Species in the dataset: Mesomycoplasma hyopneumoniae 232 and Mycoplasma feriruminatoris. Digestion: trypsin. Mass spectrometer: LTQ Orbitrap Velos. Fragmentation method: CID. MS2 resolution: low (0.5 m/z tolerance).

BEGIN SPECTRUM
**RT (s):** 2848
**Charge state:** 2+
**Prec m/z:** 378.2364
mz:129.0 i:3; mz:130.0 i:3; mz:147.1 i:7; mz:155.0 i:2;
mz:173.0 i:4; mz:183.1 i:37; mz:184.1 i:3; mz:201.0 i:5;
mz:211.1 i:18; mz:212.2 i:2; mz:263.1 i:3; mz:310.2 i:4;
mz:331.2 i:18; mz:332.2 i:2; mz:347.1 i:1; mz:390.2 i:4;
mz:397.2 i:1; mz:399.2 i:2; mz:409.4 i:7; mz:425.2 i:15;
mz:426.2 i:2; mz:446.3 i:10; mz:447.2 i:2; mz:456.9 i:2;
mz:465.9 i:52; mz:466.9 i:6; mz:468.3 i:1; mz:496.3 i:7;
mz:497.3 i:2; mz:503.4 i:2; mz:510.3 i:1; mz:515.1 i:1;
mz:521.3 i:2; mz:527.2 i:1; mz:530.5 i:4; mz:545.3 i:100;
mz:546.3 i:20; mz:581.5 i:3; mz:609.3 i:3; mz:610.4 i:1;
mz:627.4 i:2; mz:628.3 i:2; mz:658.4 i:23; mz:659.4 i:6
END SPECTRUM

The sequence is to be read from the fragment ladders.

The precursor at m/z 378.2364 with charge 2+ has a neutral mass of 754.458 Da.

Reading from the C-terminal end, the y series starts at water plus a proton (19.018):
y1 147.1: +128.1 = K/Q
y3 331.2: +184.1 = a mass that would fit A + L/I, or P + S
y4 446.3: +115.1 = D
y5 545.3: +99.0 = V
y6 658.4: +113.1 = L/I
Last y ion to whole peptide (MH+): 97.1 = P

b series, read from the N-terminus, beginning at a proton (1.007):
b2 211.1: +210.1 = a mass that would fit L/I + P
b3 310.2: +99.1 = V
b4 425.2: +115.0 = D
b5 496.3: +71.1 = A
b6 609.3: +113.0 = L/I
From the final b ion to the full peptide (MH+, water subtracted): 128.2 = K/Q

The match is PIVDALK (calculated mass 754.459 Da). These steps cannot tell L from I or K from Q.

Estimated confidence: confident, 99%
Fragment ions: y1-H2O (129.0), y1-NH3 (130.0), y1 (147.1), a2 (183.1), b2 (211.1), b3 (310.2), y3 (331.2), b4 (425.2), b4 13C (426.2), y4 (446.3), y4 13C (447.2), b5 (496.3), b5 13C (497.3), y5 (545.3), y5 13C (546.3), b6 (609.3), b6 13C (610.4), y6 (658.4), y6 13C (659.4)